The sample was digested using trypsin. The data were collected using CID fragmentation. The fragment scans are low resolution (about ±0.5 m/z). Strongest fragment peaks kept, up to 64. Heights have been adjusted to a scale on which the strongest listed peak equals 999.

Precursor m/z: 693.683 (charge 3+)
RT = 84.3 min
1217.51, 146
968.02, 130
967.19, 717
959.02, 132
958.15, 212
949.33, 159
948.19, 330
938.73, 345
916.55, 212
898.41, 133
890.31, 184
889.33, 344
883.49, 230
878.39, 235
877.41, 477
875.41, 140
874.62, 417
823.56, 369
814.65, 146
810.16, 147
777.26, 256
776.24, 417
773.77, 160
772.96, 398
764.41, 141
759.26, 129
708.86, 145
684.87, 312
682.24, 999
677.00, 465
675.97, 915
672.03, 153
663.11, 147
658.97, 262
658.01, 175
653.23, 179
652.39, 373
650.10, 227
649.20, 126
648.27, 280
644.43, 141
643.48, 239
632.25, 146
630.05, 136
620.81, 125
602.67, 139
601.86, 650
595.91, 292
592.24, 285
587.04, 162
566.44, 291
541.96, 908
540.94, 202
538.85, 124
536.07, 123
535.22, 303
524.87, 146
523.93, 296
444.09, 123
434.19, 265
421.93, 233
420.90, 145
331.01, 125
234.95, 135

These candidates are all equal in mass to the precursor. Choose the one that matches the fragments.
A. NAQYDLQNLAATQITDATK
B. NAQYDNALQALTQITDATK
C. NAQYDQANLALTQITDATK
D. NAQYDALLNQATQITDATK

The answer is D, NAQYDALLNQATQITDATK. Series b and y, matched ions: 9 for A, 9 for B, 8 for C and 14 for D.

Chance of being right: 99%
Assignments:
434.19	y(4)
535.22	y(5)
536.07	y(5) 13C
538.85	y(10)++
566.44	b(10)++
592.24	b(5)
595.91	y(11)++
601.86	b(11)++
643.48	b(12)-H2O++ or y(12)-H2O++
648.27	y(6)
649.20	y(6) 13C
652.39	y(12)++ or b(12)++
663.11	b(6)
708.86	y(13)++
759.26	b(7)-NH3 or y(7)-NH3
772.96	b(14)++
776.24	b(7) or y(7)
823.56	b(15)++
877.41	y(8)
878.39	y(8) 13C
883.49	y(16)++
889.33	b(8)
890.31	b(8) 13C
916.55	b(17)++
967.19	b(18)++